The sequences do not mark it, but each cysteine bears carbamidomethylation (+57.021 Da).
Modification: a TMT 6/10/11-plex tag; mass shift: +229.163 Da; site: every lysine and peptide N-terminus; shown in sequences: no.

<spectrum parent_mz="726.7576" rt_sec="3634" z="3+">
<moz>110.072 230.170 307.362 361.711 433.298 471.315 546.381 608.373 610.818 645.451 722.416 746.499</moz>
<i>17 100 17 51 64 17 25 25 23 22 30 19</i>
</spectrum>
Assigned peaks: 433.298 y2; 546.381 y3; 645.451 y4; 746.499 y5; 471.315 b3; 608.373 b4; 722.416 b5; 361.711 b5++; 610.818 b10++; 110.072 imm H; 230.170 tag ion
Possible peptides:
1. ALGHNPTNADVLTVLGK	near certain
Chemical formula: C91[13C]8H166N24[15N]2O28; Bonds covered: 8 of 16; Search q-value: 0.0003; Protein match: Cardiac myosin light chain-1 (cmlc1, A0A8N7UZM3); Location: 83-99; Organism: Danio rerio

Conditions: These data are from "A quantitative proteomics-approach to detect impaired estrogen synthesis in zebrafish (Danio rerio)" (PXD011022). This sample is of Danio rerio origin. The sample was digested using trypsin. Instrument used: Q Exactive.